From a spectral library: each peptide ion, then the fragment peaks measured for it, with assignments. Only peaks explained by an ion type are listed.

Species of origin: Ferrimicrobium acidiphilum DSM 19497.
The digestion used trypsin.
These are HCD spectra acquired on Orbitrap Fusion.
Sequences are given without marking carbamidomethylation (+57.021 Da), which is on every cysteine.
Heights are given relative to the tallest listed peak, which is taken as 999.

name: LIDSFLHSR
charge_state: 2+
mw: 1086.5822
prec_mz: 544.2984
peaks:
  - {mz: 175.1191, intensity: 29, assignment: "y1"}
  - {mz: 199.1803, intensity: 407, assignment: "a2"}
  - {mz: 227.1754, intensity: 100, assignment: "b2"}
  - {mz: 262.1495, intensity: 31, assignment: "y2"}
  - {mz: 342.2021, intensity: 38, assignment: "b3"}
  - {mz: 373.6987, intensity: 39, assignment: "y6++"}
  - {mz: 399.2109, intensity: 90, assignment: "y3"}
  - {mz: 431.2146, intensity: 106, assignment: "y7++"}
  - {mz: 463.2181, intensity: 19, assignment: "IDSF internal"}
  - {mz: 487.7578, intensity: 82, assignment: "y8++"}
  - {mz: 512.2943, intensity: 131, assignment: "y4"}
  - {mz: 576.2971, intensity: 15, assignment: "b5"}
  - {mz: 659.3633, intensity: 101, assignment: "y5"}
  - {mz: 746.3947, intensity: 238, assignment: "y6"}
  - {mz: 843.4158, intensity: 45, assignment: "y7-H2O"}
  - {mz: 844.4024, intensity: 47, assignment: "y7-NH3"}
  - {mz: 861.4217, intensity: 999, assignment: "y7"}
  - {mz: 974.5077, intensity: 123, assignment: "y8"}
Estimated confidence: almost certain

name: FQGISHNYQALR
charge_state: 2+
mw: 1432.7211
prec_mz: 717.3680
peaks:
  - {mz: 175.1185, intensity: 98, assignment: "y1"}
  - {mz: 259.1069, intensity: 64, assignment: "b2-NH3"}
  - {mz: 276.1340, intensity: 295, assignment: "b2"}
  - {mz: 333.1553, intensity: 351, assignment: "b3"}
  - {mz: 359.2405, intensity: 45, assignment: "y3"}
  - {mz: 418.2439, intensity: 153, assignment: "a4"}
  - {mz: 446.2376, intensity: 84, assignment: "b4"}
  - {mz: 451.2370, intensity: 47, assignment: "y7++"}
  - {mz: 487.2975, intensity: 84, assignment: "y4"}
  - {mz: 494.7509, intensity: 134, assignment: "y8++"}
  - {mz: 551.2906, intensity: 40, assignment: "y9++"}
  - {mz: 570.8063, intensity: 52, assignment: "y10-H2O++"}
  - {mz: 571.2891, intensity: 43, assignment: "y10-NH3++"}
  - {mz: 579.8054, intensity: 617, assignment: "y10++"}
  - {mz: 634.8314, intensity: 65, assignment: "y11-H2O++"}
  - {mz: 635.3197, intensity: 219, assignment: "y11-NH3++"}
  - {mz: 643.8365, intensity: 118, assignment: "y11++"}
  - {mz: 650.3588, intensity: 84, assignment: "y5"}
  - {mz: 670.3385, intensity: 61, assignment: "b6"}
  - {mz: 708.3618, intensity: 142, assignment: "precursor-H2O++"}
  - {mz: 708.8571, intensity: 469, assignment: "precursor-NH3++"}
  - {mz: 764.4046, intensity: 311, assignment: "y6"}
  - {mz: 901.4607, intensity: 351, assignment: "y7"}
  - {mz: 947.4468, intensity: 55, assignment: "b8"}
  - {mz: 988.4944, intensity: 999, assignment: "y8"}
  - {mz: 1075.4974, intensity: 53, assignment: "b9"}
  - {mz: 1101.5739, intensity: 73, assignment: "y9"}
  - {mz: 1146.5228, intensity: 49, assignment: "b10"}
  - {mz: 1158.5980, intensity: 766, assignment: "y10"}
  - {mz: 1259.6007, intensity: 83, assignment: "b11"}
Estimated confidence: almost certain

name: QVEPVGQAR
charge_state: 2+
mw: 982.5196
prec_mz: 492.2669
peaks:
  - {mz: 102.0546, intensity: 101, assignment: "E immonium"}
  - {mz: 200.1394, intensity: 270, assignment: "a2"}
  - {mz: 210.1246, intensity: 176, assignment: "b2-H2O"}
  - {mz: 211.1074, intensity: 98, assignment: "b2-NH3"}
  - {mz: 246.1562, intensity: 74, assignment: "y2"}
  - {mz: 314.1838, intensity: 428, assignment: "y6++"}
  - {mz: 339.1660, intensity: 163, assignment: "b3-H2O"}
  - {mz: 431.2378, intensity: 313, assignment: "y4"}
  - {mz: 483.2634, intensity: 641, assignment: "precursor-H2O++"}
  - {mz: 530.3036, intensity: 129, assignment: "y5"}
  - {mz: 627.3597, intensity: 999, assignment: "y6"}
  - {mz: 756.4028, intensity: 579, assignment: "y7"}
Estimated confidence: almost certain

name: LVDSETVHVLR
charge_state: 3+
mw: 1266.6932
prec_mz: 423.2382
peaks:
  - {mz: 175.0711, intensity: 115, assignment: "DS-CO internal"}
  - {mz: 175.1191, intensity: 148, assignment: "y1"}
  - {mz: 185.0561, intensity: 48, assignment: "DS-H2O internal"}
  - {mz: 185.1648, intensity: 972, assignment: "a2"}
  - {mz: 187.1075, intensity: 49, assignment: "VD-CO internal"}
  - {mz: 189.0876, intensity: 32, assignment: "SE-CO internal"}
  - {mz: 199.0718, intensity: 41, assignment: "SE-H2O internal"}
  - {mz: 203.0665, intensity: 83, assignment: "DS internal"}
  - {mz: 213.1601, intensity: 171, assignment: "b2"}
  - {mz: 215.1021, intensity: 70, assignment: "VD internal"}
  - {mz: 217.0827, intensity: 44, assignment: "SE internal"}
  - {mz: 231.0998, intensity: 24, assignment: "ET internal"}
  - {mz: 237.1333, intensity: 44, assignment: "VH internal"}
  - {mz: 262.6689, intensity: 230, assignment: "y4++"}
  - {mz: 288.2032, intensity: 201, assignment: "y2"}
  - {mz: 300.1185, intensity: 53, assignment: "SET-H2O internal"}
  - {mz: 312.2029, intensity: 70, assignment: "y5++"}
  - {mz: 314.0989, intensity: 165, assignment: "DSE-H2O internal"}
  - {mz: 318.1303, intensity: 65, assignment: "SET internal"}
  - {mz: 332.1089, intensity: 57, assignment: "DSE internal"}
  - {mz: 338.1817, intensity: 62, assignment: "TVH internal"}
  - {mz: 353.7227, intensity: 32, assignment: "y6-H2O++"}
  - {mz: 362.7268, intensity: 179, assignment: "y6++"}
  - {mz: 387.2718, intensity: 315, assignment: "y3"}
  - {mz: 418.2430, intensity: 128, assignment: "y7-H2O++"}
  - {mz: 427.2470, intensity: 121, assignment: "y7++"}
  - {mz: 433.1566, intensity: 124, assignment: "DSET internal"}
  - {mz: 461.7606, intensity: 95, assignment: "y8-H2O++"}
  - {mz: 470.7643, intensity: 375, assignment: "y8++"}
  - {mz: 507.3036, intensity: 47, assignment: "y4-NH3"}
  - {mz: 519.2731, intensity: 253, assignment: "y9-H2O++"}
  - {mz: 524.3306, intensity: 956, assignment: "y4"}
  - {mz: 528.2781, intensity: 999, assignment: "y9++"}
  - {mz: 568.8068, intensity: 73, assignment: "y10-H2O++"}
  - {mz: 577.8129, intensity: 253, assignment: "y10++"}
  - {mz: 606.3771, intensity: 28, assignment: "y5-NH3"}
  - {mz: 623.3988, intensity: 431, assignment: "y5"}
  - {mz: 724.4457, intensity: 643, assignment: "y6"}
  - {mz: 835.4752, intensity: 38, assignment: "y7-H2O"}
  - {mz: 853.4871, intensity: 283, assignment: "y7"}
  - {mz: 881.4438, intensity: 43, assignment: "b8"}
  - {mz: 940.5179, intensity: 181, assignment: "y8"}
  - {mz: 1055.5397, intensity: 105, assignment: "y9"}
Estimated confidence: almost certain

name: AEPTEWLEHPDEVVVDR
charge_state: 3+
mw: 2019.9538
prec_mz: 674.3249
peaks:
  - {mz: 171.1118, intensity: 34, assignment: "PT-CO internal"}
  - {mz: 173.0908, intensity: 165, assignment: "a2"}
  - {mz: 175.1183, intensity: 40, assignment: "y1"}
  - {mz: 181.0954, intensity: 18, assignment: "PT-H2O internal"}
  - {mz: 199.1067, intensity: 42, assignment: "PT internal"}
  - {mz: 201.0859, intensity: 115, assignment: "b2"}
  - {mz: 310.1386, intensity: 35, assignment: "EPT-H2O internal"}
  - {mz: 328.1493, intensity: 32, assignment: "EPT internal"}
  - {mz: 464.7381, intensity: 79, assignment: "y8++"}
  - {mz: 488.2793, intensity: 28, assignment: "y4"}
  - {mz: 533.2701, intensity: 42, assignment: "y9++"}
  - {mz: 588.7865, intensity: 24, assignment: "y10-H2O++"}
  - {mz: 597.7914, intensity: 44, assignment: "y10++"}
  - {mz: 607.6319, intensity: 779, assignment: "y15+++"}
  - {mz: 607.9666, intensity: 999, assignment: "y15+++ isotope"}
  - {mz: 627.3108, intensity: 34, assignment: "PTEWL internal"}
  - {mz: 654.3353, intensity: 56, assignment: "y11++"}
  - {mz: 654.8367, intensity: 60, assignment: "y11++ isotope"}
  - {mz: 716.3969, intensity: 32, assignment: "y6"}
  - {mz: 747.3733, intensity: 166, assignment: "y12++"}
  - {mz: 747.8743, intensity: 179, assignment: "y12++ isotope"}
  - {mz: 756.3571, intensity: 42, assignment: "PTEWLE internal"}
  - {mz: 811.8958, intensity: 224, assignment: "y13++"}
  - {mz: 831.4199, intensity: 25, assignment: "y7"}
  - {mz: 862.4196, intensity: 205, assignment: "y14++"}
  - {mz: 862.9204, intensity: 246, assignment: "y14++ isotope"}
  - {mz: 901.9288, intensity: 35, assignment: "y15-H2O++"}
  - {mz: 902.4385, intensity: 59, assignment: "y15-NH3++"}
  - {mz: 910.9438, intensity: 491, assignment: "y15++"}
  - {mz: 911.4462, intensity: 739, assignment: "y8-NH3"}
  - {mz: 928.4742, intensity: 214, assignment: "y8"}
  - {mz: 1065.5354, intensity: 72, assignment: "y9"}
  - {mz: 1194.5698, intensity: 52, assignment: "y10"}
Estimated confidence: almost certain

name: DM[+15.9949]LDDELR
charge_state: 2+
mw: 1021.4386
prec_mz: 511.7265
peaks:
  - {mz: 175.1194, intensity: 160, assignment: "y1"}
  - {mz: 263.0695, intensity: 389, assignment: "b2"}
  - {mz: 288.2035, intensity: 220, assignment: "y2"}
  - {mz: 479.7288, intensity: 491, assignment: "precursor-CH4SO++"}
  - {mz: 532.2712, intensity: 223, assignment: "y4"}
  - {mz: 647.3036, intensity: 986, assignment: "y5"}
  - {mz: 760.3843, intensity: 999, assignment: "y6"}
Estimated confidence: almost certain